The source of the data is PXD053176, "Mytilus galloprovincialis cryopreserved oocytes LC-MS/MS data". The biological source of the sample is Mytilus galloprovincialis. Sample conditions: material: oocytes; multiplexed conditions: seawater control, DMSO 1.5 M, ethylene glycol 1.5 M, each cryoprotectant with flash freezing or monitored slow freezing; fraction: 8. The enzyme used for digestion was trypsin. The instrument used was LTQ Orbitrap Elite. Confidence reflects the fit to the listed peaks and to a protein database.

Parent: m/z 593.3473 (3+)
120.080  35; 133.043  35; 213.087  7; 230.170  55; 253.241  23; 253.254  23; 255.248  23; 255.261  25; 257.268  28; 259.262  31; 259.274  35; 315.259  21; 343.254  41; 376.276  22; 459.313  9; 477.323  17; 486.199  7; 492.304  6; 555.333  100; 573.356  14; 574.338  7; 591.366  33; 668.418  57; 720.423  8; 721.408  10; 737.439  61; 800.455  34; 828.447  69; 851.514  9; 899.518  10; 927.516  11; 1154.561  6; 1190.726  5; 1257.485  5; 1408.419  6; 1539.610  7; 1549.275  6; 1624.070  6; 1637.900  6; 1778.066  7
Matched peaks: 376.276 y(1) +K[TMT6plex] | 477.323 y(2) +T | 591.366 y(3) +N | 851.514 y(5) +IF | 343.254 b(1) +[TMT6plex]-I | 555.333 b(3) +PD | 668.418 b(4) +L | 828.447 b(5) +C[Carbamidomethyl] | 927.516 b(6) +V | 459.313 y(2)-H2O | 573.356 y(3)-H2O | 574.338 y(3)-NH3 | 720.423 y(4)-H2O | 721.408 y(4)-NH3 | 315.259 a(1) | 800.455 a(5) | 899.518 a(6) | 213.087 PD internal | 486.199 PDLC[Carbamidomethyl] internal | 120.080 imm(F) | 133.043 imm(C(cam)) | 230.170 cleaved tag
Leading candidate: [TMT6plex]-IPDLC[Carbamidomethyl]VIFNTK[TMT6plex]
Probability: 99%
Theoretical neutral mass: 1777.0214 Da
Mass error: -0.7 ppm
Explained intensity: 66%
Protein: Small ribosomal subunit protein uS2m (MGAL_10B036326, A0A8B6HTW9)
Residues: 201-211
Species: Mytilus galloprovincialis
Precursor neutral mass: 1777.020 Da
Order not fixed by the main ion series: P2-D3, I7-F8